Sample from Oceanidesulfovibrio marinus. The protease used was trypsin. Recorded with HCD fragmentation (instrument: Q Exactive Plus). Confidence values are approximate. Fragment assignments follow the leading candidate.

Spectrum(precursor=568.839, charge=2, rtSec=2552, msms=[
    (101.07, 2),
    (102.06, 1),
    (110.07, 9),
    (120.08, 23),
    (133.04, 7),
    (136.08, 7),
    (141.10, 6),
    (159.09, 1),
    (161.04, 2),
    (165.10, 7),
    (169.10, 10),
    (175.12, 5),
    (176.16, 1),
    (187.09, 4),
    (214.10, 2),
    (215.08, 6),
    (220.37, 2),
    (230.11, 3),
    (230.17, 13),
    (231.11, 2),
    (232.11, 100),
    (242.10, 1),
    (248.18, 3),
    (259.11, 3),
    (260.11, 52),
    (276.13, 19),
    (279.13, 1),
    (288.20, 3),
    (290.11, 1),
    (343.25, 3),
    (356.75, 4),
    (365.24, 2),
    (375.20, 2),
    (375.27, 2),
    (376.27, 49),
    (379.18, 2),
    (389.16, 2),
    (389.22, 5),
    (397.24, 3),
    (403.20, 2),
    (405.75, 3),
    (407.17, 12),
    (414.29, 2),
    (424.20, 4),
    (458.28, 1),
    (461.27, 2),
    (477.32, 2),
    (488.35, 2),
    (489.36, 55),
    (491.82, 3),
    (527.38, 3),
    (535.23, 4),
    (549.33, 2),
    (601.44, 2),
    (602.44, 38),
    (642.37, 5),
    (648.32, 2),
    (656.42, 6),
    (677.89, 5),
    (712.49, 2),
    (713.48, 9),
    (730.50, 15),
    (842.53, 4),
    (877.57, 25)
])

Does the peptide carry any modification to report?
Yes, namely carbamidomethylation on C1 and a TMT 6/10/11-plex tag on K7.

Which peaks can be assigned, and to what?
a2 232.11
y2 489.36
b2 260.11
y1 376.27
y3 602.44
y5 877.57
immonium F 120.08
internal FQ 276.13
y4 730.50
cleaved tag 230.17
b3 407.17
y4-NH3 713.48
a1 133.04
internal FQL 389.22
b4 535.23
immonium Q 101.07
internal VFQ 375.20
y4-H2O 712.49
b3-H2O 389.16
a3 379.18
b5 648.32
b2-H2O 242.10

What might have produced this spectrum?
C[Carbamidomethyl]VFQLLK[TMT6plex], probability 98%

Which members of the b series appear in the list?
b2, b3, b4 and b5.

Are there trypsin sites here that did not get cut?
Zero.

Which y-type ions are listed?
y1, y2, y3, y4 and y5.